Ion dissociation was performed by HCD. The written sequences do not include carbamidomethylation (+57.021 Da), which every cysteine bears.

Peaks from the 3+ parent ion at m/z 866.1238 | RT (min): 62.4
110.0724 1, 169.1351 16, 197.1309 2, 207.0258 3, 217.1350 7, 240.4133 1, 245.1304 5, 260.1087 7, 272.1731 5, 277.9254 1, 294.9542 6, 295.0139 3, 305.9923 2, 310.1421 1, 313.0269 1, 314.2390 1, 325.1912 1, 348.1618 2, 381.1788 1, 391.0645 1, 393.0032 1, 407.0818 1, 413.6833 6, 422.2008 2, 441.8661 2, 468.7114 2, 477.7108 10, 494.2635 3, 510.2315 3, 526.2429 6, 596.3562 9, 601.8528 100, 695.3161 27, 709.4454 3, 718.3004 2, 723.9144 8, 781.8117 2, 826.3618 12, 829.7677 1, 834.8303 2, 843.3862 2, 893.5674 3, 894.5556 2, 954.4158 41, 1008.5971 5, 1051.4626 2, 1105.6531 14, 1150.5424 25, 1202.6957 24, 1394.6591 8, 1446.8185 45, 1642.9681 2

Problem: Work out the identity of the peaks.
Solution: {"y2 +PR": 272.1731, "y6": 596.3562, "y7 +I": 709.4454, "y9 +AL": 893.5674, "y10 +D": 1008.5971, "y11 +P": 1105.6531, "y12 +P": 1202.6957, "y12 2+": 601.8528, "y14 +PF": 1446.8185, "y14 2+": 723.9144, "y16 +PV": 1642.9681, "b5": 510.2315, "b7 +GQ": 695.3161, "b7 2+": 348.1618, "b8 +M": 826.3618, "b8 2+": 413.6833, "b9 +Q": 954.4158, "b9 2+": 477.7108, "b10 +P": 1051.4626, "b10 2+": 526.2429, "b11 +V": 1150.5424, "b13 +PF": 1394.6591, "b9-H2O 2+": 468.7114, "b16-H2O 2+": 843.3862, "int(PV-CO)": 169.1351, "int(PV)": 197.1309, "int(PF-CO)": 217.1350, "int(PF)": 245.1304, "int(QM)": 260.1087, "int(PPD)": 310.1421, "int(QPV)": 325.1912, "int(PPDA)": 381.1788, "int(PPDAL)": 494.2635, "immonium H": 110.0724}

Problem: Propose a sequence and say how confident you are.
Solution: HVSADGQMQPVPFPPDALIGPGIPR (almost certain, 99%)

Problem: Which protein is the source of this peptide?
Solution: Transducin-like enhancer protein 4 (TLE4, Q04727), residues 452 to 476.

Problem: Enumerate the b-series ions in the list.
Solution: b5, b7, b8, b9, b10, b11 and b13.

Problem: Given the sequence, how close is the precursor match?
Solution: The mass error is +8.8 ppm, as the calculated m/z is 866.1162.

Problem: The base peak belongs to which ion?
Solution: Peak m/z 601.8528 -> y12 2+: the last 12 residues (PPDALIGPGIPR), charge 2+.